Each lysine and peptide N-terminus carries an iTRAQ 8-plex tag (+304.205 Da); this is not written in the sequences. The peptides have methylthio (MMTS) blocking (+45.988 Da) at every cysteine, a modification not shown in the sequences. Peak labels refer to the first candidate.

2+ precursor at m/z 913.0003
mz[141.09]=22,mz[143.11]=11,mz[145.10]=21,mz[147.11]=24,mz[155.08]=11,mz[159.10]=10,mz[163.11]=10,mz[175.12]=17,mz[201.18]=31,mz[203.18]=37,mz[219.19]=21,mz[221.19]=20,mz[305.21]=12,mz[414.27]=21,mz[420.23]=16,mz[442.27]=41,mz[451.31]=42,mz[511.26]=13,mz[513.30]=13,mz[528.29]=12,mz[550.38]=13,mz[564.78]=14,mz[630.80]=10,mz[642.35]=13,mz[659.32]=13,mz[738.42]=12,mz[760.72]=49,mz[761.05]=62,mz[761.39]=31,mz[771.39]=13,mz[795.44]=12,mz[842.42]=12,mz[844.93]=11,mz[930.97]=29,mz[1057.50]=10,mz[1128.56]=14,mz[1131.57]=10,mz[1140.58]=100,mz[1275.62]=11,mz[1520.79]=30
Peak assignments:
- intact tag, 305.21
- a1, 414.27
- b1, 442.27
- y1, 451.31
- b2, 513.30
- y2, 550.38
- b8²⁺, 564.78
- b3, 642.35
- b4, 771.39
- b5, 842.42
- b7, 1057.50
- b8, 1128.56
- b9, 1275.62
Top hit: HAEEASQAFVK
Certainty: firm, 99%
Modified residues: only the fixed ones
Elemental formula: C67[13C]14H129N21[15N]2O24
Bond coverage: 9 of 10
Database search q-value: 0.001
Precursor neutral mass: 1823.986 Da

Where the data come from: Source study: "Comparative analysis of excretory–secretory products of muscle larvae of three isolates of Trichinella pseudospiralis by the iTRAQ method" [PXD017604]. The sample comes from Trichinella pseudospiralis. ES proteins digested enzymatically, labelled with iTRAQ (113/117 USA, 114/118 AUS, 115/119 RUS), pooled and fractionated; LC-MS/MS on Q Exactive. The sample: material: excretory-secretory products of muscle larvae; time: muscle larva stage; isolates mixed: USA, Australia, Russia (2 channels each). Proteolytic enzyme: trypsin. Instrument = Q Exactive.